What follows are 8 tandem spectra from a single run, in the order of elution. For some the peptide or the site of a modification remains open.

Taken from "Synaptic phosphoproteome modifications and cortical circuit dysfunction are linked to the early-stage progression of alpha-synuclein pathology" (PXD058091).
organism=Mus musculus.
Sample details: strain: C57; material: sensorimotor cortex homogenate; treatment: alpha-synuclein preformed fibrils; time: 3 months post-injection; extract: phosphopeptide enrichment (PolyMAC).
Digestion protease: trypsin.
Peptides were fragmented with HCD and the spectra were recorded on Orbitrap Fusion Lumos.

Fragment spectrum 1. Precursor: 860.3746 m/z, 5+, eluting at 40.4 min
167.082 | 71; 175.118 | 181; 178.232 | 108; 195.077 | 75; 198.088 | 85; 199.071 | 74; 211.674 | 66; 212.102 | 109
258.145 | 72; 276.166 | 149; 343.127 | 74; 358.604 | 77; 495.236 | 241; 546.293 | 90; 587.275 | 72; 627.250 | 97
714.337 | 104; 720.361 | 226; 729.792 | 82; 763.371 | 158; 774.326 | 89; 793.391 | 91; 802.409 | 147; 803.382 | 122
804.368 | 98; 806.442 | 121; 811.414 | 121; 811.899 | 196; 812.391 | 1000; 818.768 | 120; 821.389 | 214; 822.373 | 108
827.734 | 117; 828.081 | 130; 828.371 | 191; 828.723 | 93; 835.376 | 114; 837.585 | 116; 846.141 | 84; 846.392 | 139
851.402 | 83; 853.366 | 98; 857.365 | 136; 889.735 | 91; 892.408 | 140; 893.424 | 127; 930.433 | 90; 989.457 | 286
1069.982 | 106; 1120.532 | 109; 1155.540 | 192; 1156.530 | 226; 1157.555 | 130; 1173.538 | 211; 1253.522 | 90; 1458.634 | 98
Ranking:
  NPGSTNHIPFHEDS[Phospho]PC[Carbamidomethyl]GSQNSSEHSVIKPSPGDSSGNLSR isolated at M+1 - very weak
  NPGSTNHIPFHEDSPC[Carbamidomethyl]GSQN[Deamidated]SSEHSVIKPS[Phospho]PGDSSGNLSR - very weak
Peak identities for the leading candidate:
- 175.118: y1
- 195.077: b2-NH3
- 212.102: b2
- 495.236: y10++
- 546.293: y5
- 587.275: y12++
- 720.361: y7
- 793.391: a8
- 803.382: b8-H2O
- 804.368: b8-NH3
- 821.389: b8
- 835.376: y8
- 892.408: y9
- 989.457: y10
- 1155.540: y12-H2O
- 1156.530: y12-NH3
- 1173.538: y12

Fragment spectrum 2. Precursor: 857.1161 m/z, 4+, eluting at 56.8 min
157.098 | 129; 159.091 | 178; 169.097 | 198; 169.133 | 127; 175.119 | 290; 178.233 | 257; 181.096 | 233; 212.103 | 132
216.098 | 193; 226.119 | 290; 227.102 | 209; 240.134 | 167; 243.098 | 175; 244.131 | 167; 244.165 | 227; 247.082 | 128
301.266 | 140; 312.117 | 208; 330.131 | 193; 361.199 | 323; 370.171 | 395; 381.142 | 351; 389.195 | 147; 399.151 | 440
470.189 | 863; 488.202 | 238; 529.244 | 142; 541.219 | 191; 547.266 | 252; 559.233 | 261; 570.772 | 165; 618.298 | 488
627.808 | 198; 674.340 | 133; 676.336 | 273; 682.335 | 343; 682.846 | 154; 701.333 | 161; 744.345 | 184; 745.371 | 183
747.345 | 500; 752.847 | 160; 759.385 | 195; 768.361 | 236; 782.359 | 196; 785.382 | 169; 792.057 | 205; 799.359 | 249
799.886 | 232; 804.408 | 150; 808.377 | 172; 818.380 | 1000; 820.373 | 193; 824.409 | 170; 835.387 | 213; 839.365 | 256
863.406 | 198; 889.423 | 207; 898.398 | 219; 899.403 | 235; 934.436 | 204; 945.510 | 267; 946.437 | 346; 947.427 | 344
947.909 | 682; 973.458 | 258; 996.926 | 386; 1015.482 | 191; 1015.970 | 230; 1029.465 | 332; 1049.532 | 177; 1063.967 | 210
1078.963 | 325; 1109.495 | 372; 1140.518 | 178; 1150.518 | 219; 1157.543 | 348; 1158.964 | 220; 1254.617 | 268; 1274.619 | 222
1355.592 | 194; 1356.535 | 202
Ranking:
  SGSRPQS[Phospho]PSGDAESRGDAAVYC[Carbamidomethyl]YQAEAGEWR isolated at M+1 - weak
  S[Phospho]GSRPQSPSGDAESRGDAAVYC[Carbamidomethyl]YQAEAGEWR isolated at M+1 - very weak
  SGS[Phospho]RPQSPSGDAESRGDAAVYC[Carbamidomethyl]YQAEAGEWR isolated at M+1 - very weak
Peak identities for the leading candidate:
- 159.091: imm. W
- 175.119: y1
- 361.199: y2
- 547.266: y4
- 618.298: y5
- 682.335: b7-H3PO4
- 747.345: y6
- 818.380: y7
- 898.398: b19-H3PO4++
- 946.437: y8
- 996.926: b20++
- 1029.465: b21-H3PO4++
- 1109.495: y9

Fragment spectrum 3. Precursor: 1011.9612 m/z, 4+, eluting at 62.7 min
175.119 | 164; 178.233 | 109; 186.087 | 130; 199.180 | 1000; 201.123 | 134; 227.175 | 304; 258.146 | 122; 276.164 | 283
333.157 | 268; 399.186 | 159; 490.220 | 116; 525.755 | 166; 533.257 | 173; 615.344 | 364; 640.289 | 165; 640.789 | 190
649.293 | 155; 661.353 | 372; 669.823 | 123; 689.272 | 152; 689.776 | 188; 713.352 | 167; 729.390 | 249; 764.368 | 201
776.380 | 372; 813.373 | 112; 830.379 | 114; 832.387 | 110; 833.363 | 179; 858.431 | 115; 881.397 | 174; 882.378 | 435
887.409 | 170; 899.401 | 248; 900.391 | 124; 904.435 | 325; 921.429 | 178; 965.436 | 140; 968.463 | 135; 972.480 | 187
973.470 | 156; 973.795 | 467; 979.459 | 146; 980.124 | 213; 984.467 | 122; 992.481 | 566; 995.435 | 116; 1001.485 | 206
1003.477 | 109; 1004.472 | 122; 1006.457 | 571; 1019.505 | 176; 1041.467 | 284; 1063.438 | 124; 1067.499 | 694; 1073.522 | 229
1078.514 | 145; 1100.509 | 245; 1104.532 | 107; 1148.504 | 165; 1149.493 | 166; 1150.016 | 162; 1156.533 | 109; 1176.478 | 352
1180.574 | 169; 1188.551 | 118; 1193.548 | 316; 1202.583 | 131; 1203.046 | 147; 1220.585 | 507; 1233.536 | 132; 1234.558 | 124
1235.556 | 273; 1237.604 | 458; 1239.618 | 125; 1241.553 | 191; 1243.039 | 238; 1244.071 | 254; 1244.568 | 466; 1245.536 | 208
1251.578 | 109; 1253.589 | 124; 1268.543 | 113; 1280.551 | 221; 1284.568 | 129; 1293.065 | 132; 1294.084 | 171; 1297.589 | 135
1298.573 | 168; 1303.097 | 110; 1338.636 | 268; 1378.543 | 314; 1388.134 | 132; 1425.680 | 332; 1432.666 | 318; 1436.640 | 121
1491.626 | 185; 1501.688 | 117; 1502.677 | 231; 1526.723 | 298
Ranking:
  IISAN[Deamidated]GC[Carbamidomethyl]KVDNSSLTGESEPQT[Phospho]RSPDFTNENPLETR - weak
  IISANGC[Carbamidomethyl]KVDN[Deamidated]SSLTGESEPQT[Phospho]RSPDFTNENPLETR - very weak
  IISANGC[Carbamidomethyl]KVDNSSLTGESEPQTRS[Phospho]PDFTNENPLETR isolated at M+1 - very weak
Peak identities for the leading candidate:
- 175.119: y1
- 199.180: a2
- 227.175: b2
- 276.164: y2
- 615.344: y5
- 729.390: y6
- 858.431: y7
- 972.480: y8
- 992.481: y17-H3PO4++
- 1041.467: y17++
- 1073.522: y9
- 1100.509: y19-H3PO4++
- 1149.493: y19++
- 1156.533: b11-NH3
- 1193.548: y21-H3PO4++
- 1202.583: y10-H2O
- 1220.585: y10
- 1233.536: y21-H2O++
- 1244.071: y22-H3PO4++
- 1244.568: y22-H3PO4++ M+1
- 1293.065: y22++
- 1298.573: b24-NH3++
- 1432.666: y12
- 1436.640: y25++
- 1501.688: y13-H2O
- 1502.677: y13-NH3

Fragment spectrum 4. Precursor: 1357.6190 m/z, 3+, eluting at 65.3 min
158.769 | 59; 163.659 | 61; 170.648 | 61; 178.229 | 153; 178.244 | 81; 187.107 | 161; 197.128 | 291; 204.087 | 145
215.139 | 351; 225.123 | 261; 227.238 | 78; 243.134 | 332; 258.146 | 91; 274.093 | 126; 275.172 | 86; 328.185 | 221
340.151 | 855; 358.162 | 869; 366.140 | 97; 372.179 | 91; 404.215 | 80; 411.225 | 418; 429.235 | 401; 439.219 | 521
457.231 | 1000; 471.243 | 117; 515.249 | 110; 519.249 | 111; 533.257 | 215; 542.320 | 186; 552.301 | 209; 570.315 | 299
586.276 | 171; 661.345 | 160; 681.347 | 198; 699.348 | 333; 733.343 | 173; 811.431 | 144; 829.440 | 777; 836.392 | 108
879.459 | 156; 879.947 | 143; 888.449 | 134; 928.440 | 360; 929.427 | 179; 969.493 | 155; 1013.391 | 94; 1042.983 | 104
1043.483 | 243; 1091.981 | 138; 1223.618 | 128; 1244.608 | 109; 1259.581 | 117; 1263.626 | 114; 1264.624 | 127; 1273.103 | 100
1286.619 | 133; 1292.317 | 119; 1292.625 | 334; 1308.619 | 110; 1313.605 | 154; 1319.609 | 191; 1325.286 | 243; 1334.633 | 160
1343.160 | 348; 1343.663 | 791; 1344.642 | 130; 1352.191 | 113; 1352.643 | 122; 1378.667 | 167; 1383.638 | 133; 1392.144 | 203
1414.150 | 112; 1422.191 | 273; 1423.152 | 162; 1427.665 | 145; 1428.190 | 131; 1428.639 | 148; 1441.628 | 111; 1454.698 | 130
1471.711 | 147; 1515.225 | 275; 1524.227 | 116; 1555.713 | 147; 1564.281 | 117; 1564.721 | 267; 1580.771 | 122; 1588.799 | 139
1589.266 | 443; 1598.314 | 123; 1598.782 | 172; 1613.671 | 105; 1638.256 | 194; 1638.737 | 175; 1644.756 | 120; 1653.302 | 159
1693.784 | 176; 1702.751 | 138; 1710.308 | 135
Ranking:
  EIDVLEFGESAPAASKENSAAPSPGRPQS[Phospho]AS[Phospho]PAKEEQK isolated at M+1 - moderate
  EIDVLEFGESAPAASKENSAAPS[Phospho]PGRPQSAS[Phospho]PAKEEQK isolated at M+1 - very weak
Peak identities for the leading candidate:
- 215.139: a2
- 225.123: b2-H2O
- 243.134: b2
- 258.146: y2-NH3
- 275.172: y2
- 328.185: IDV internal
- 340.151: b3-H2O
- 358.162: b3
- 404.215: y3
- 429.235: a4
- 439.219: b4-H2O
- 457.231: b4
- 515.249: y4-H2O
- 533.257: y4
- 542.320: a5
- 552.301: b5-H2O
- 570.315: b5
- 661.345: y5
- 681.347: b6-H2O
- 699.348: b6
- 811.431: y7-H2O
- 829.440: y7
- 836.392: y15-H3PO4++
- 928.440: y17-H3PO4++
- 969.493: y9-H3PO4
- 1042.983: y20-H3PO4++
- 1043.483: y20-H3PO4++ M+1
- 1091.981: y20++
- 1392.144: y26++

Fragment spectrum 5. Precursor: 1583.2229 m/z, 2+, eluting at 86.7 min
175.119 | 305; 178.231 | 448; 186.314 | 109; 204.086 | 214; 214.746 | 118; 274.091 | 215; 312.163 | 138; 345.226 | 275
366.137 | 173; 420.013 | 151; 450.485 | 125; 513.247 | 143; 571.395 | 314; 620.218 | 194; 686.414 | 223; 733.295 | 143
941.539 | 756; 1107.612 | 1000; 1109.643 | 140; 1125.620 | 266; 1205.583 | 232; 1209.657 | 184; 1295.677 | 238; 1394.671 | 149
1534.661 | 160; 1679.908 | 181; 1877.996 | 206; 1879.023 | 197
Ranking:
  DTSSNDINGGVEPTPSTVSTPS[Phospho]PSADLLGLR isolated at M+1 - strong
Chemical formula: C128H211N36O55P; Intensity explained: 58%
Peak identities:
- 175.119: y1
- 345.226: y3
- 571.395: y5
- 620.218: b6
- 686.414: y6
- 733.295: b7
- 941.539: y9
- 1107.612: y11-H3PO4
- 1205.583: y11
- 1295.677: y13-H3PO4
- 1679.908: y17-H3PO4
- 1877.996: y19-H3PO4

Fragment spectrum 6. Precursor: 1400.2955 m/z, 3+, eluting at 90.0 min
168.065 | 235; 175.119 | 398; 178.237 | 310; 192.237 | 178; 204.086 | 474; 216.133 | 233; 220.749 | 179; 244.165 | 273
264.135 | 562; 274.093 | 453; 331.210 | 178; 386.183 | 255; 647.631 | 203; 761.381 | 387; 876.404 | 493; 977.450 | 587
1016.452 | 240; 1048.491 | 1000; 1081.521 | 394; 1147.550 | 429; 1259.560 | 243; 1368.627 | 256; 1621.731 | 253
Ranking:
  IEENAETPALEDSLSS[Phospho]PLESQQQC[Carbamidomethyl]WQVATDIENTER isolated at M+1 - very weak
  IEENAET[Phospho]PALEDSLSSPLESQQQC[Carbamidomethyl]WQVATDIENTER isolated at M+1 - very weak
  IEENAETPALEDSLS[Phospho]SPLESQQQC[Carbamidomethyl]WQVATDIENTER isolated at M+1 - very weak
  IEENAETPALEDSLSSPLES[Phospho]QQQC[Carbamidomethyl]WQVATDIENTER isolated at M+1 - very weak
Peak identities for the leading candidate:
- 175.119: y1
- 761.381: y6
- 876.404: y7
- 977.450: y8
- 1048.491: y9
- 1147.550: y10
- 1621.731: y13

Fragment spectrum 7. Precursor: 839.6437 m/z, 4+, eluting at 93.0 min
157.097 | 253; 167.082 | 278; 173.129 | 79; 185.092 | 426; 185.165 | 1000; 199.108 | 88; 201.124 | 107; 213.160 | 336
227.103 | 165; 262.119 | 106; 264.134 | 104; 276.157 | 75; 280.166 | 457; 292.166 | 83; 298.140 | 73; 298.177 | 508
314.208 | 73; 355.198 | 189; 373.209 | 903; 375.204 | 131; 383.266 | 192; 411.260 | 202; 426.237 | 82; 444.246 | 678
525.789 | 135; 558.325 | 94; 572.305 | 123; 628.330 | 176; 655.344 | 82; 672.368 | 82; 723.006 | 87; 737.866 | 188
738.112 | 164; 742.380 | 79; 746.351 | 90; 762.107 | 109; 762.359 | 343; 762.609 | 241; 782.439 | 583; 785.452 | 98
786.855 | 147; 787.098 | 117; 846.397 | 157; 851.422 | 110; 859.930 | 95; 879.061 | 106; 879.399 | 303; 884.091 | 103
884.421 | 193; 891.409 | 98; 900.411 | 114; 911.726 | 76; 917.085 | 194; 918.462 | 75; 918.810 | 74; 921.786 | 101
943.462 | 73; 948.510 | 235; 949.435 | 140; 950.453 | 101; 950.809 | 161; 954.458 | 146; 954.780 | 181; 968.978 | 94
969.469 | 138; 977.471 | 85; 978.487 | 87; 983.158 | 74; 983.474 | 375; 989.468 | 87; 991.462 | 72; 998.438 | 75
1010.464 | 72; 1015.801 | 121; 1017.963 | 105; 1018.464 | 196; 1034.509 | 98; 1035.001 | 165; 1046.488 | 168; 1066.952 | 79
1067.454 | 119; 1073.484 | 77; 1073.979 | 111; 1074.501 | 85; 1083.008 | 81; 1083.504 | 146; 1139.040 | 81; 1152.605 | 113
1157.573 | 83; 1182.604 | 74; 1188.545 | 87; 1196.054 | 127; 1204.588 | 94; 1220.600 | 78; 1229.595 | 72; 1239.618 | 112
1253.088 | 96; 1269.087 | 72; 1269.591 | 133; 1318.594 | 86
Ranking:
  IVPSLLFNLQHVEEAES[Phospho]RS[Phospho]PS[Phospho]PLQAPEK - moderate
  IVPS[Phospho]LLFNLQHVEEAESRS[Phospho]PS[Phospho]PLQAPEK - very weak
Peak identities for the leading candidate:
- 185.165: a2
- 213.160: b2
- 276.157: y2
- 280.166: PSL-H2O internal
- 298.140: APE internal
- 298.177: PSL internal
- 314.208: SLL internal
- 355.198: y3-H2O
- 373.209: y3
- 375.204: LFN internal
- 411.260: PSLL internal
- 426.237: y4-H2O
- 444.246: y4
- 572.305: y5
- 672.368: PSLLFN internal
- 782.439: y7
- 911.726: y22+++
- 948.510: y9-H3PO4
- 949.435: y8
- 998.438: y17-H3PO4++
- 1046.488: y9
- 1066.952: y18-H3PO4++
- 1067.454: y18-H3PO4++ M+1

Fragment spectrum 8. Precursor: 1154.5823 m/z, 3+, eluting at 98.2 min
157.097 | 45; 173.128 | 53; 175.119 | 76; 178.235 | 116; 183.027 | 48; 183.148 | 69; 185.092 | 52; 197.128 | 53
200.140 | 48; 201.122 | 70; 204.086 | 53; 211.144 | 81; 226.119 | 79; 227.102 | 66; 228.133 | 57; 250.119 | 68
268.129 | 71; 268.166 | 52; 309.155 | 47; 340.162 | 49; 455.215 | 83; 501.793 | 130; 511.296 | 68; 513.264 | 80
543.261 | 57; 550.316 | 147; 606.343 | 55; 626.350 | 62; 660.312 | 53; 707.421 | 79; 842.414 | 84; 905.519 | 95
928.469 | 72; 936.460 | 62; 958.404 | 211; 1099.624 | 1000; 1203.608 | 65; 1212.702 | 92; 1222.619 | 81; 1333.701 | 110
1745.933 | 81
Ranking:
  HGLS[Phospho]SVDSLPLDELPS[Phospho]TVQLLPPPTPVPAPAR isolated at M+1 - very weak
  HGLSS[Phospho]VDSLPLDELPS[Phospho]TVQLLPPPTPVPAPAR isolated at M+1 - very weak
  HGLS[Phospho]SVDSLPLDELPST[Phospho]VQLLPPPTPVPAPAR isolated at M+1 - very weak
  HGLSS[Phospho]VDSLPLDELPST[Phospho]VQLLPPPTPVPAPAR isolated at M+1 - very weak
Peak identities for the leading candidate:
- 173.128: SL-CO internal
- 175.119: y1
- 183.148: LP-CO internal
- 197.128: PV internal
- 200.140: VQ-CO internal
- 201.122: SL internal
- 211.144: LP internal
- 228.133: VQ internal
- 268.166: VPA internal
- 455.215: PLDE internal
- 501.793: y10++
- 511.296: y5
- 550.316: y11++
- 707.421: y7
- 905.519: y9
- 958.404: b9-H2O
- 1099.624: y11
- 1203.608: b12-H3PO4
- 1212.702: y12